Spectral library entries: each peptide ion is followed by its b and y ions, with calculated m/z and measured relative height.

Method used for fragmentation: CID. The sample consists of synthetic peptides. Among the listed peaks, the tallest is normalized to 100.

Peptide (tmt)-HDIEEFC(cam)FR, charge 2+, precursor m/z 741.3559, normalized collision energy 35
322.187 3 y2
362.695 2 b4++
367.229 13 b1
427.216 6 b5++
444.189 2 y6++
482.256 78 b2
500.750 5 b6++
558.245 1 y8++
580.766 3 b7++
595.340 18 b3
629.286 49 y4
654.300 4 b8++
724.383 37 b4
758.329 25 y5
853.425 40 b5
887.372 18 y6
1000.494 100 b6
1115.483 38 y8
1160.524 9 b7
1307.593 8 b8

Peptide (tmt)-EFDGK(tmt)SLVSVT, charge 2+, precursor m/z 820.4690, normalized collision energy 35
359.213 9 b1
506.281 6 b2
518.318 9 y5
561.813 17 b6++
605.350 7 y6
618.355 65 b7++
621.308 100 b3
667.890 84 b8++
678.330 2 b4
711.406 90 b9++
760.940 79 b10++
962.608 2 y7
1019.630 71 y8
1035.588 3 b5
1122.620 1 b6
1134.657 5 y9
1235.704 2 b7
1281.725 7 y10
1334.772 2 b8

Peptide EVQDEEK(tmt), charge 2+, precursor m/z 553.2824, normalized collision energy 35
229.118 2 b2
357.177 10 b3
375.198 9 y4++
376.276 98 y1
439.227 58 y5++
472.204 7 b4
488.761 4 y6++
505.318 100 y2
601.246 19 b5
634.361 19 y3
730.289 16 b6
749.388 40 y4
877.446 9 y5

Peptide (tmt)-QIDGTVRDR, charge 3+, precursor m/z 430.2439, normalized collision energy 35
175.119 13 y1
273.161 2 y4++
290.146 2 y2
323.685 2 y5++
352.196 100 y6++
358.229 6 b1
409.709 10 y7++
446.247 4 y3
466.251 4 y8++
471.313 4 b2
500.293 4 b7++
545.315 1 y4
557.806 42 b8++
586.340 52 b3
643.361 3 b4
703.385 2 y6
744.409 1 b5

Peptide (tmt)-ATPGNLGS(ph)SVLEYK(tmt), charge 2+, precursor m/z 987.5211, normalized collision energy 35
301.207 27 b1
376.276 80 y1
402.255 92 b2
499.308 14 b3
539.339 77 y2
556.329 3 b4
567.786 1 y7++
652.839 6 y9++
668.382 41 y3
670.372 35 b5
709.860 4 y10++
738.371 35 y11++
781.466 52 y4
783.456 35 b6
786.897 20 y12++
837.421 10 y13++
840.478 34 b7
880.534 31 y5
967.566 100 y6
1007.476 8 b8
1094.508 18 b9
1134.565 14 y7
1191.586 7 y8
1193.577 13 b10
1304.670 13 y9
1306.661 11 b11
1418.713 7 y10
1435.703 27 b12
1475.734 76 y11
1572.787 72 y12
1598.766 23 b13
1673.835 8 y13

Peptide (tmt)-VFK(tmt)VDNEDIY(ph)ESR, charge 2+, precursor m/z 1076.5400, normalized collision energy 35
329.239 2 b1
391.194 2 y3
476.307 3 b2
634.223 7 y4
703.390 8 b8++
747.307 51 y5
759.932 3 b9++
833.565 24 b3
838.890 2 y11++
862.334 13 y6
881.447 2 b10++
912.424 11 y12++
932.633 16 b4
945.968 3 b11++
989.484 5 b12++
991.377 6 y7
1047.660 100 b5
1105.420 62 y8
1161.703 8 b6
1220.447 12 y9
1290.746 12 b7
1319.515 10 y10
1405.773 56 b8
1518.857 7 b9
1676.773 2 y11
1761.886 1 b10
1823.841 5 y12
1890.929 6 b11
1977.961 3 b12

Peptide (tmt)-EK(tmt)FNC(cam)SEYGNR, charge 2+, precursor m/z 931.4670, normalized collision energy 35
289.162 2 y2
346.183 7 y3
359.213 11 b1
443.180 4 y7++
500.201 4 y8++
509.247 55 y4
569.310 2 b5++
573.735 9 y9++
612.826 9 b6++
638.289 9 y5
677.347 36 b7++
716.471 18 b2
725.321 18 y6
752.364 100 y10++
758.879 24 b8++
787.390 20 b9++
844.411 71 b10++
863.539 18 b3
885.352 53 y7
977.582 16 b4
999.395 16 y8
1137.613 18 b5
1146.463 11 y9
1224.645 5 b6
1353.687 75 b7
1503.721 24 y10
1516.751 13 b8
1573.772 7 b9
1687.815 25 b10

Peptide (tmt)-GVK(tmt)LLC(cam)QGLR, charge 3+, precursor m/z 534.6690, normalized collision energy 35
175.119 9 y1
287.192 3 b1
288.203 1 y2
345.224 3 y3
372.263 14 b3++
386.260 4 b2
428.805 28 b4++
473.283 4 y4
485.347 26 b5++
565.362 18 b6++
608.873 8 y8++
629.391 16 b7++
633.314 8 y5
658.408 100 y9++
714.444 36 b9++
746.398 5 y6
859.482 4 y7
969.686 1 b5

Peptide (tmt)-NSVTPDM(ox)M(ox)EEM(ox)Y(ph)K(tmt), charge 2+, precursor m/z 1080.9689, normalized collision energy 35
344.213 10 b1
376.276 7 y1
431.245 19 b2
530.314 44 b3
619.305 6 y2
631.361 81 b4
717.266 2 y8++
728.414 3 b5
765.792 2 y9++
766.341 10 y3
816.316 3 y10++
843.441 100 b6
865.850 2 y11++
895.383 2 y4
990.476 23 b7
1024.426 13 y5
1137.512 4 b8
1171.461 3 y6
1266.554 10 b9
1318.497 45 y7
1395.597 8 b10
1433.524 7 y8
1530.577 40 y9
1542.632 2 b11
1631.624 18 y10
1730.693 2 y11
1785.662 2 b12
1817.725 4 y12

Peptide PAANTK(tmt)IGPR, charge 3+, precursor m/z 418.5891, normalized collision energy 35
169.097 7 b2
175.119 7 y1
240.134 3 b3
272.172 2 y2
329.193 8 y3
354.177 3 b4
400.271 11 y5++
406.745 16 b6++
442.277 11 y4
450.795 8 y6++
455.225 4 b5
463.287 5 b7++
491.798 4 b8++
507.816 21 y7++
540.324 3 b9++
543.335 100 y8++
578.854 68 y9++